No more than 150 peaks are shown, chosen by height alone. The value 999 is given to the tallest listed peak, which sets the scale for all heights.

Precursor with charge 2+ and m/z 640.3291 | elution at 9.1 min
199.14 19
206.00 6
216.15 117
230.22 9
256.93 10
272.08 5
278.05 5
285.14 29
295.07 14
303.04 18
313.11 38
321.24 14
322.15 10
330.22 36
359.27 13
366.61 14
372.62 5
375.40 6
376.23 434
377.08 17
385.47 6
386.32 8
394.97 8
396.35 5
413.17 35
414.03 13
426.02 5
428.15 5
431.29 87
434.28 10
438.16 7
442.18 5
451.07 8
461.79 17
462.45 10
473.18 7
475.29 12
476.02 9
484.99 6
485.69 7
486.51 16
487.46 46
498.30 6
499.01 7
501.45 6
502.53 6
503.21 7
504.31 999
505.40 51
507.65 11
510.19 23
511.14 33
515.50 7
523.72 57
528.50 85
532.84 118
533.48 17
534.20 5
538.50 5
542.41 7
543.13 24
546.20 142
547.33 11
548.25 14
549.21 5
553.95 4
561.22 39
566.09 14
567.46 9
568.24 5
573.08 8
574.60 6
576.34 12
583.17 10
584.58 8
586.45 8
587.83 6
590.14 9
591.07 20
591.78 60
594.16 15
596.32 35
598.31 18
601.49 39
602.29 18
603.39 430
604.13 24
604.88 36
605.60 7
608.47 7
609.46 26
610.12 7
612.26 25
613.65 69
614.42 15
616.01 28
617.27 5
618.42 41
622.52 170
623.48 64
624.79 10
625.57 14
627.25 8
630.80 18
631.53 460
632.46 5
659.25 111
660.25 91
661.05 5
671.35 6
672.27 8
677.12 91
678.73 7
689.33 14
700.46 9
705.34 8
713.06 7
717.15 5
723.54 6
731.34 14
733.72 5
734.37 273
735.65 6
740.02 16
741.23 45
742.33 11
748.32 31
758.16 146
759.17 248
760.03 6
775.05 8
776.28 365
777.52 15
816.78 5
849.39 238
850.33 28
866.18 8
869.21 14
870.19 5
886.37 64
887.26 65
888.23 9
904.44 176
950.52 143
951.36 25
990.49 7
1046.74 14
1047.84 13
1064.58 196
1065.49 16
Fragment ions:
376.23	y1 +K(tmt)
504.31	y2 +Q
603.39	y3 +V
734.37	y4 +M
849.39	y5 +D
950.52	y6 +T
1064.58	y7 +N
532.84	y7^2+
216.15	b2 +SQ
330.22	b3 +N
431.29	b4 +T
546.20	b5 +D
677.12	b6 +M
776.28	b7 +V
904.44	b8 +Q
313.11	b3-NH3
413.17	b4-H2O
659.25	b6-H2O
886.37	b8-H2O
887.26	b8-NH3
748.32	a7
631.53	precursor-H2O^2+
377.08	y1 isotope
414.03	b4-H2O isotope
505.40	y2 isotope
547.33	b5 isotope
850.33	y5 isotope
888.23	b8-NH3 isotope
951.36	y6 isotope
1065.49	y7 isotope
Possible identities:
#1 SQNTDMVQK(tmt) [near certain, 99%]
Matched intensity: 67%
Bond coverage: 7 of 8
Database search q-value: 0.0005
Precursor neutral mass: 1278.644 Da
Order not fixed by the main ion series: S1-Q2

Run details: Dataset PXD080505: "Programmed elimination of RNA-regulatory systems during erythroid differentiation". Organisms in this study: Homo sapiens and Mus musculus. Recorded for this sample: material: sorted blood reticulocytes; method: TMT multiplexed, SPS-MS3 with FAIMS; fraction: BPRP fraction 05. Enzyme used for proteolysis: trypsin. Peptides were fragmented with CID. MS2 resolution: low (0.5 m/z tolerance).